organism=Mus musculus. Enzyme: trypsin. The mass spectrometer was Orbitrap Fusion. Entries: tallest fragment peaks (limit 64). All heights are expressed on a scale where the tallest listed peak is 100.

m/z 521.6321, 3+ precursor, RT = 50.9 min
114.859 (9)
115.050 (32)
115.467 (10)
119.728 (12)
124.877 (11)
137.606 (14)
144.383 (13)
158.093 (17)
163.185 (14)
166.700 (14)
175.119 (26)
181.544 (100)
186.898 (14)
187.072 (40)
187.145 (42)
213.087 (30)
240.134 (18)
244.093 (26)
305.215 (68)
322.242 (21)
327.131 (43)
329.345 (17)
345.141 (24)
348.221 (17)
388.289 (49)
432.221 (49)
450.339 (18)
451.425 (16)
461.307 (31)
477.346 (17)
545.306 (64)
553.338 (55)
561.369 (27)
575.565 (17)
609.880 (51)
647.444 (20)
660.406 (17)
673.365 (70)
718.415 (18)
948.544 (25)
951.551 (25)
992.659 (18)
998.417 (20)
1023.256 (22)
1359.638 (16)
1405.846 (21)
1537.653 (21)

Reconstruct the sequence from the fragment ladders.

The precursor is at m/z 521.6321, its charge is 3+, and its neutral mass is 1561.874 Da.

In the y series, reading runs from the C-terminus and begins at water plus a proton (19.018):
y1 175.119: +156.101 = R
y3 432.221: +257.102 = tentatively A + W, or E + Q, order unknown
y4 545.306: +113.085 = L/I
y5 673.365: +128.059 = Q
Gap between the last y ion and the whole peptide (MH+): 889.52 = an open gap

b series, reading in from the N-terminus, initial value a proton (1.007):
b 115.050: +114.043 = tentatively N, or G + G
b 244.093: +129.043 = E
b 345.141: +101.048 = T

Across the two ladders, b 345.141 to the complement of y 673.365: 545.38 = tentatively K(+304.21) + L/I, order unknown

That gives (114.043 Da)ET(545.38 Da)QL(257.102 Da)R; these steps do not settle the rest. Any L could be I.

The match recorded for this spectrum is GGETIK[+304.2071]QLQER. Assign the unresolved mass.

The gap of 114.043 is GG, calculated 114.043.
The gap of 545.38 is IK[+304.2071], calculated 545.386.
The gap of 257.102 is QE, calculated 257.101.
Calculated mass 1561.875 Da; observed 1561.874 Da.

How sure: almost certain, 99%
Fragment ions: 115.050 (b2), 158.093 (y1-NH3), 175.119 (y1), 244.093 (b3), 305.215 (intact tag), 327.131 (b4-H2O), 345.141 (b4), 432.221 (y3), 545.306 (y4), 553.338 (y6^2+), 609.880 (y7^2+), 647.444 (int. TIK[+304.2071]), 660.406 (y8^2+), 673.365 (y5)